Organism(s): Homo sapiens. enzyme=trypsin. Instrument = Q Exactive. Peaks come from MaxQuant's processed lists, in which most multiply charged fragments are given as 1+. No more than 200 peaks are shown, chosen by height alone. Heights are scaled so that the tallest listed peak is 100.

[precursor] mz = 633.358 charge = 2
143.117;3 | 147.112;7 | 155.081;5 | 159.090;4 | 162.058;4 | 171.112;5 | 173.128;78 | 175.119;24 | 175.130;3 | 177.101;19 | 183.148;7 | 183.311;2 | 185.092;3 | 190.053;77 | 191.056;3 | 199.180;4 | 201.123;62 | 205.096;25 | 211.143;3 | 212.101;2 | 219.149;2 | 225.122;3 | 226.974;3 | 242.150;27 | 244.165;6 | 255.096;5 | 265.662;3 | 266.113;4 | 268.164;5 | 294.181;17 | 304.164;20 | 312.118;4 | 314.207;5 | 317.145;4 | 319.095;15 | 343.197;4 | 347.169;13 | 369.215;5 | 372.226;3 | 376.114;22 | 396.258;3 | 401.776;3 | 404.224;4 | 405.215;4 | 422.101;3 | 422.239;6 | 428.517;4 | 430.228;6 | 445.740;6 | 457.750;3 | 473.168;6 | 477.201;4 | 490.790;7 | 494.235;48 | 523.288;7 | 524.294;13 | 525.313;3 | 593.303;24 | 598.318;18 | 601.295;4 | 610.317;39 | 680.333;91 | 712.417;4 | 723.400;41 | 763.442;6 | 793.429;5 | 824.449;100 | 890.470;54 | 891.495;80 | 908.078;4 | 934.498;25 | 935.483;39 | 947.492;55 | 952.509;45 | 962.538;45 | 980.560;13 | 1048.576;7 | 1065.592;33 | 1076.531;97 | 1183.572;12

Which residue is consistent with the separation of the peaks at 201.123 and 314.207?
The separation is 113.084, consistent with leucine or isoleucine (L/I) at residue mass 113.084.

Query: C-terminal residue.
Residue: lysine (K).

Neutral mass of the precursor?
Evaluating 2 × (m/z − 1.00728) gives 1264.701 Da.

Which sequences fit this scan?
  SLLQTLSTQFK [0.99]

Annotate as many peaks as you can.
147.112 → y1+
294.181 → y2+
422.239 → y3+
523.288 → y4+
610.317 → y5+
723.400 → y6+
824.449 → y7+
952.509 → y8+
1065.592 → y9+
201.123 → b2+
314.207 → b3+
405.215 → y3-NH3+
934.498 → y8-H2O+
935.483 → y8-NH3+
524.294 → y9-H2O++
173.128 → a2+
317.145 → internal-STQ
343.197 → internal-LQT
430.228 → internal-QTLS

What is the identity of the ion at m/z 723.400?
Peak m/z 723.400 -> y6+: the last 6 residues (LSTQFK), charge 1+.

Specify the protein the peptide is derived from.
Myb-binding protein 1A (MYBBP1A, Q9BQG0), residues 519 to 529.

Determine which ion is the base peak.
The annotation at m/z 824.449 is y7+, which stands for the last 7 residues (TLSTQFK), charge 1+.

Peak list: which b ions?
b2 and b3.